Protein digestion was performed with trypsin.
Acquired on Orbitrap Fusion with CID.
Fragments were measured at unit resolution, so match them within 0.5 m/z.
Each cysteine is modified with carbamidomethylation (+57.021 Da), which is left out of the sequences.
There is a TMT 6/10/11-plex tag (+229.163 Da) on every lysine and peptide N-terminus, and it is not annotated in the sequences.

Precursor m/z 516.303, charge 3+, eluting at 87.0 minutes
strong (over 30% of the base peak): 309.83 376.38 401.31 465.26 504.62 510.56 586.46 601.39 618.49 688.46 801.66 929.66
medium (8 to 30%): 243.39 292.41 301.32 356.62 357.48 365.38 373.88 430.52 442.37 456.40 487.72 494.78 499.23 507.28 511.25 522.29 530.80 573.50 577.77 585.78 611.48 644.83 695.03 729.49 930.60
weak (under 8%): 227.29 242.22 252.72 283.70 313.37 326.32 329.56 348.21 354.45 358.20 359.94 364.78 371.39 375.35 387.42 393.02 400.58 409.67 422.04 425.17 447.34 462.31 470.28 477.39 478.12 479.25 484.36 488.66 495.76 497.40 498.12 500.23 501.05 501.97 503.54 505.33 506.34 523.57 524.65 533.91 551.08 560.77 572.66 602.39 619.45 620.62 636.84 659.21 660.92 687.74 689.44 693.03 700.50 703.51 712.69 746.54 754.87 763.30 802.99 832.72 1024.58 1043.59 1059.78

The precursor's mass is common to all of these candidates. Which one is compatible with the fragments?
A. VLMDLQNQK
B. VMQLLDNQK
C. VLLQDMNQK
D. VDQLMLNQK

Choice A (VLMDLQNQK). Per candidate, the matched b and y ions number 16 for A, 8 for B, 10 for C and 10 for D.

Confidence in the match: 99%
Fragment assignments:
376.38: y1
504.62: y2
618.49: y3
309.83: y3(2+)
746.54: y4
373.88: y4(2+)
430.52: y5(2+)
487.72: y6(2+)
442.37: b2
573.50: b3
688.46: b4
801.66: b5
401.31: b5(2+)
929.66: b6
465.26: b6(2+)
1043.59: b7
522.29: b7(2+)
586.46: b8(2+)
729.49: y4-NH3
456.40: b6-H2O(2+)
301.32: a1
510.56: precursor-H2O(3+)
619.45: y3+i
689.44: b4+i
930.60: b6+i